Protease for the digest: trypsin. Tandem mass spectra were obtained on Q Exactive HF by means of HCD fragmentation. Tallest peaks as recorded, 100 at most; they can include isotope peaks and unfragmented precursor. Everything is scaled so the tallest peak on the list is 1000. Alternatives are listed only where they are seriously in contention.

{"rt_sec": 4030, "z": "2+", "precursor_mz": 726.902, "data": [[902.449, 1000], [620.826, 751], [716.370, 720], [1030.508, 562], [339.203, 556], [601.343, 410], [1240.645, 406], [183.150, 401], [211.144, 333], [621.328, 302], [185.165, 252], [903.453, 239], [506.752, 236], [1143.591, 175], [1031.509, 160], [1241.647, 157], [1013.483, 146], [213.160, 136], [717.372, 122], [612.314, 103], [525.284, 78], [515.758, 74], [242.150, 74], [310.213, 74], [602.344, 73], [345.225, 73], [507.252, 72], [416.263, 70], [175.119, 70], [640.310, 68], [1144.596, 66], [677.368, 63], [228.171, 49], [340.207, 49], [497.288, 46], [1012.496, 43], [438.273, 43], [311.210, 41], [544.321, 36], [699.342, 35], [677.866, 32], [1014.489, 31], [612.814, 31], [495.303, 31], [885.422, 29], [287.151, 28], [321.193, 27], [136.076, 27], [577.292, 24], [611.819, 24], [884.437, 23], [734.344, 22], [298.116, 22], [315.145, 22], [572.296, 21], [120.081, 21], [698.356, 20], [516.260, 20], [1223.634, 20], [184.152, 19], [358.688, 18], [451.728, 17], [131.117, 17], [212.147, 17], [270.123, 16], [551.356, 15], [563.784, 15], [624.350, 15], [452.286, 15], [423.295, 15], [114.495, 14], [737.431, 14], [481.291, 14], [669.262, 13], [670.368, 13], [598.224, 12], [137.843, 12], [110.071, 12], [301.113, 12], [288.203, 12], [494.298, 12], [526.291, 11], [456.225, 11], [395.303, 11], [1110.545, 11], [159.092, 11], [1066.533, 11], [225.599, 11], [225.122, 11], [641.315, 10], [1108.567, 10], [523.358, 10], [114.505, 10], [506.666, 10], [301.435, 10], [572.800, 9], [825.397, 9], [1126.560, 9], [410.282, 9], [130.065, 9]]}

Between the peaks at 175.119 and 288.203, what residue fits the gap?
Observed difference: 113.084. Matching residue: leucine or isoleucine (L/I). Residue mass: 113.084.

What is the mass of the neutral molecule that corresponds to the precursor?
Applying (m/z − 1.00728) × 2 yields 1451.789 Da.

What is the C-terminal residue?
The residue is arginine (R).

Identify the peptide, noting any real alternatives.
VLPLQWN(+0.98)GQAGLR
Match confidence: 0.99

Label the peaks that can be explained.
159.09 (Imm-W), 175.12 (y1+), 183.15 (internal LP-CO), 184.15 (internal LP-CO iso1), 185.17 (a2+), 211.14 (internal LP), 212.15 (internal LP iso1), 213.16 (b2+), 242.15 (internal LQ), 287.15 (internal QW-CO), 288.20 (y2+), 301.11 (internal N(+0.98)GQ), 310.21 (b3+), 315.15 (internal QW), 339.20 (internal PLQ), 340.21 (internal PLQ iso1), 345.23 (y3+), 358.69 (y7++), 395.30 (a4+), 416.26 (y4+), 423.30 (b4+), 451.73 (y8++), 452.29 (internal LPLQ), 515.76 (y9++), 516.26 (y9++ iso1), 523.36 (a5+), 525.28 (internal PLQW), 526.29 (internal PLQW iso1), 544.32 (y5+), 551.36 (b5+), 563.78 (y10-NH3++), 572.30 (y10++), 572.80 (y10++ iso1), 601.34 (y6+), 602.34 (y6+ iso1), 612.31 (y11-NH3++), 612.81 (y11-NH3++ iso1), 620.83 (y11++), 621.33 (y11++ iso1), 640.31 (internal PLQWN(+0.98)), 641.32 (internal PLQWN(+0.98) iso1), 677.37 (y12++), 677.87 (y12++ iso1), 699.34 (y7-NH3+), 716.37 (y7+), 717.37 (y7+ iso1), 737.43 (b6+), 885.42 (y8-NH3+), 902.45 (y8+), 903.45 (y8+ iso1), 1013.48 (y9-NH3+), 1014.49 (y9-NH3+ iso1), 1030.51 (y9+), 1031.51 (y9+ iso1), 1126.56 (y10-NH3+), 1143.59 (y10+), 1144.60 (y10+ iso1), 1240.65 (y11+), 1241.65 (y11+ iso1)

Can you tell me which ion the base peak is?
That peak, m/z 902.449, is y8+: the last 8 residues (WNGQAGLR), charge 1+.

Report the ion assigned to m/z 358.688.
That peak, m/z 358.688, is y7++: the last 7 residues (NGQAGLR), charge 2+.